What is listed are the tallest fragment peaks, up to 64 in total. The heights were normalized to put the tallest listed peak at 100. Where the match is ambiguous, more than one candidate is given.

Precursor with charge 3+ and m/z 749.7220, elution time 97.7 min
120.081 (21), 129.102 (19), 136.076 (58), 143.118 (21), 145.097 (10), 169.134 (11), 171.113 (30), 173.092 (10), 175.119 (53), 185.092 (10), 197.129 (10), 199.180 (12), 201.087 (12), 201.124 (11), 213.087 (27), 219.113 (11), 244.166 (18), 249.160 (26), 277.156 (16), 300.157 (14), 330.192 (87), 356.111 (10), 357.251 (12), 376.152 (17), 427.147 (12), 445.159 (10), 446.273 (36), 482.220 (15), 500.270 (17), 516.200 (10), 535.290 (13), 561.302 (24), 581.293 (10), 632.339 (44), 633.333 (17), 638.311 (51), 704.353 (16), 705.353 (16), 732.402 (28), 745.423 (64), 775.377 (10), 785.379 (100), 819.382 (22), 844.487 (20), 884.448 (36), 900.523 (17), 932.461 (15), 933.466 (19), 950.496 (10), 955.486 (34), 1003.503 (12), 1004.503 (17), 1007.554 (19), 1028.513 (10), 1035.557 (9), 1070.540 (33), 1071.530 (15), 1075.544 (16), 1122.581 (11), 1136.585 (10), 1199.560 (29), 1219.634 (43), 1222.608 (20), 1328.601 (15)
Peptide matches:
1. LLNAGQTC(cam)VAPDYVLADATVR [confident, 99%]
Modifications: carbamidomethylation on C8
Bonds covered: 9 of 20
Source protein: Aldehyde dehydrogenase (Rv0147, P96824)
Organism: Mycobacterium tuberculosis
Neutral mass: 2246.144 Da
Order not shown by the fragments: L1-A10, A18-V20
Fragment annotation:
- 175.119: y1
- 446.273: y4
- 561.302: y5
- 632.339: y6
- 745.423: y7
- 844.487: y8
- 1007.554: y9
- 1122.581: y10
- 1219.634: y11
- 1028.513: b10
- 199.180: a2
- 376.152: int. PDY
- 136.076: immonium Y
Probable second peptide in the scan: VAEEDAVFGVFC(cam)R [z=2] - b2 171.113, b3 300.157, y3 482.220, y5 638.311, y6 785.379, y7 884.448, y8 955.486, y10 1199.560, y11 1328.601

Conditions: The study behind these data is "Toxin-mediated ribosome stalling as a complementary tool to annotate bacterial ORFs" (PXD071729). Taxon: Mycobacterium tuberculosis H37Rv. The sample was digested using trypsin. Instrument for these spectra: Orbitrap Eclipse.